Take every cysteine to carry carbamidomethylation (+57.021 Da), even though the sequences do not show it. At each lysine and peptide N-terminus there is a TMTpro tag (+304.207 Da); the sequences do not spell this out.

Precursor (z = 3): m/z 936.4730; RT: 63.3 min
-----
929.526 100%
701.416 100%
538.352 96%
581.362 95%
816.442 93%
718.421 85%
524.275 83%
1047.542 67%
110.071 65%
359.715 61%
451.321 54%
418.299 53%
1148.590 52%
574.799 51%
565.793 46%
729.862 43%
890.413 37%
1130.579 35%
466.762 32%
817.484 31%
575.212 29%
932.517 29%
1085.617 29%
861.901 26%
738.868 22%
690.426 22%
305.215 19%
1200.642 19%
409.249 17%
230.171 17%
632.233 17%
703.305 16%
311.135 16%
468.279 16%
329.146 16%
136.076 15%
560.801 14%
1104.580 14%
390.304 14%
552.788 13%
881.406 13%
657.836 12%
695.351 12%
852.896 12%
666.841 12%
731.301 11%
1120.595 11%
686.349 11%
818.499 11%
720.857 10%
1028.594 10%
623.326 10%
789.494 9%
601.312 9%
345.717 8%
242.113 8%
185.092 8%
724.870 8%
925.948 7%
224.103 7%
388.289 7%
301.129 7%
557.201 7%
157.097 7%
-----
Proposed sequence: IYHVDDTPSGSMDGVLDYSK
Est. probability: 99%
Could also be: none
Modifications: only the fixed ones; Molecular formula: C111[13C]14H193N25[15N]4O41S; Matched intensity: 89%; Bond coverage: 19 of 19; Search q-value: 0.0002; Species: Homo sapiens; Residues the ladder does not order: none
Interpreted peaks:
y1: 451.321
y2: 538.352
y3: 701.416
y4: 816.442
y5: 929.526
y6: 1028.594
y7: 1085.617
y8: 1200.642
b1: 418.299
b2: 581.362
b3: 718.421
b3^2: 359.715
b4: 817.484
b4^2: 409.249
b5: 932.517
b5^2: 466.762
b6: 1047.542
b6^2: 524.275
b7: 1148.590
b7^2: 574.799
b8^2: 623.326
b9^2: 666.841
b10^2: 695.351
b11^2: 738.868
b13^2: 861.901
b14^2: 890.413
b7-H2O: 1130.579
b7-H2O^2: 565.793
b9-H2O^2: 657.836
b10-H2O^2: 686.349
b11-H2O^2: 729.862
b13-H2O^2: 852.896
b14-H2O^2: 881.406
a1: 390.304
a3: 690.426
a4: 789.494
a7: 1120.595
int. GV: 157.097
int. PS: 185.092
int. PSG-H2O: 224.103
int. PSG: 242.113
int. YH: 301.129
int. PSGS: 329.146
int. PSGSMD: 575.212
imm. H: 110.071
imm. Y: 136.076
whole tag: 305.215

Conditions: The sample is from Homo sapiens. Conditions of this sample: material: cells. The peptides result from digestion with trypsin. Tandem mass spectra were obtained by HCD.